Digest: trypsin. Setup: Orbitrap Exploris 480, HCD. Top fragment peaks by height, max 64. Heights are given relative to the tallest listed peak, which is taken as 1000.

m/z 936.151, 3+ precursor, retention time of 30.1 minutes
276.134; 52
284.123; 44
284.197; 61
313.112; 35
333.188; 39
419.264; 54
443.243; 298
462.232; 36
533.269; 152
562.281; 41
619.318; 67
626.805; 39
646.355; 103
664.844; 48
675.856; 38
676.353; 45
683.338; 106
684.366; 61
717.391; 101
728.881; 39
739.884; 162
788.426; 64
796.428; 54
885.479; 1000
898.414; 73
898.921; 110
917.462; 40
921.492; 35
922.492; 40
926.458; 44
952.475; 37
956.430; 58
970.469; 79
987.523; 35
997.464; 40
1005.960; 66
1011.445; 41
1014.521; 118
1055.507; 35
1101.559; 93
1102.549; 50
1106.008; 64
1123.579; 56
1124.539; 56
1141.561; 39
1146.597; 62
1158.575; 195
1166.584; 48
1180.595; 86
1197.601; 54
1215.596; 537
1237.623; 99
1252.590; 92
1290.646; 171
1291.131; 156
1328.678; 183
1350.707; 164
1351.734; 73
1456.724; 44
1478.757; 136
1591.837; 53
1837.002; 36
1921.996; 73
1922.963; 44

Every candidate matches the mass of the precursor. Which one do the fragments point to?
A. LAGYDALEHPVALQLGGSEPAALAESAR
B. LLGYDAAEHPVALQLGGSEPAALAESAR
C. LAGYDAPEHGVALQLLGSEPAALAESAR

B, which is LLGYDAAEHPVALQLGGSEPAALAESAR. Ion types: b and y; matched: 29 for A, 32 for B and 14 for C.

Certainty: 99%
Peak identities: [(284.197, "b3+"), (333.188, "y3+"), (443.243, "y9++"), (462.232, "y4+"), (533.269, "y5+"), (562.281, "b5+"), (619.318, "b12++"), (646.355, "y6+"), (664.844, "y14++"), (675.856, "b13++"), (676.353, "b13++ iso1"), (717.391, "y7+"), (728.881, "y15++"), (739.884, "b14++"), (788.426, "y8+"), (796.428, "b15++"), (885.479, "y9+"), (952.475, "b19-H2O++"), (970.469, "b9+"), (987.523, "y20++"), (1014.521, "y10+"), (1101.559, "y11+"), (1141.561, "y12-NH3+"), (1158.575, "y12+"), (1166.584, "b11+"), (1180.595, "y24++"), (1215.596, "y13+"), (1237.623, "b12+"), (1290.646, "y26++"), (1328.678, "y14+"), (1350.707, "b13+"), (1456.724, "y15+"), (1478.757, "b14+"), (1591.837, "b15+"), (1837.002, "y19+")]